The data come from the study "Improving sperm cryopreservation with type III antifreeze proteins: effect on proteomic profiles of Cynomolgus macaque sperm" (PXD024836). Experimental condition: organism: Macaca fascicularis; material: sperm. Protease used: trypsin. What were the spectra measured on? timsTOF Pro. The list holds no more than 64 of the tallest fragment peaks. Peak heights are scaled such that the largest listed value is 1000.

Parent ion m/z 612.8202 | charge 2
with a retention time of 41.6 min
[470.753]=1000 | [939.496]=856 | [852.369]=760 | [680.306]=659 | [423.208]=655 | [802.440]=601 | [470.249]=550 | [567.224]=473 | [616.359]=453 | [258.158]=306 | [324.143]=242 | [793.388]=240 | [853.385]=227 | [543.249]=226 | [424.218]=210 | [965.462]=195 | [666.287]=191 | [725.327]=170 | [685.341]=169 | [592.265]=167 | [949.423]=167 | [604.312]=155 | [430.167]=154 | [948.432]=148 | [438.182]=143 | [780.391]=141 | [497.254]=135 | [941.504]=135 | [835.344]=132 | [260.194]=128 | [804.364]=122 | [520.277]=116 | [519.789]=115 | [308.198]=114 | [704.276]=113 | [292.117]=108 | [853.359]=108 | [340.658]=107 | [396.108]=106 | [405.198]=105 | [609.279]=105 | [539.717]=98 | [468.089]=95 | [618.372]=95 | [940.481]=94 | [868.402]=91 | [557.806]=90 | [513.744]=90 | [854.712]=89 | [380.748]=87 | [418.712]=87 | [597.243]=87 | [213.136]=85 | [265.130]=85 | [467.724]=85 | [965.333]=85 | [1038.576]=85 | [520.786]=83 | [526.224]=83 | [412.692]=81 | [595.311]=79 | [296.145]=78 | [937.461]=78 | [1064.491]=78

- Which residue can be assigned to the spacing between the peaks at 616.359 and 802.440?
  They sit 186.081 apart, and that matches tryptophan (W) (residue mass 186.079).

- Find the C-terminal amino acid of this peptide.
  K = lysine.

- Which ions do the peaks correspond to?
  258.158: a_2; 260.194: y_2; 296.145: b_4-H2O++; 324.143: int HW; 405.198: b_3-H2O; 423.208: b_3; 430.167: int WNE; 438.182: int HWN; 470.249: y_7++; 519.789: y_8++; 543.249: int WNEL; 567.224: int HWNE; 604.312: precursor-NH3++; 609.279: b_4; 616.359: y_5; 802.440: y_6; 835.344: b_6-NH3; 852.369: b_6; 937.461: a_7; 939.496: y_7; 948.432: b_7-NH3; 965.462: b_7; 1038.576: y_8

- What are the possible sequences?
  WVHWNELIK
ID confidence: confident
Alternative assignments: none

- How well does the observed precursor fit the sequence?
  With a calculated m/z of 612.8298, the error comes to -15.7 ppm.

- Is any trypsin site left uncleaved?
  The peptide contains none.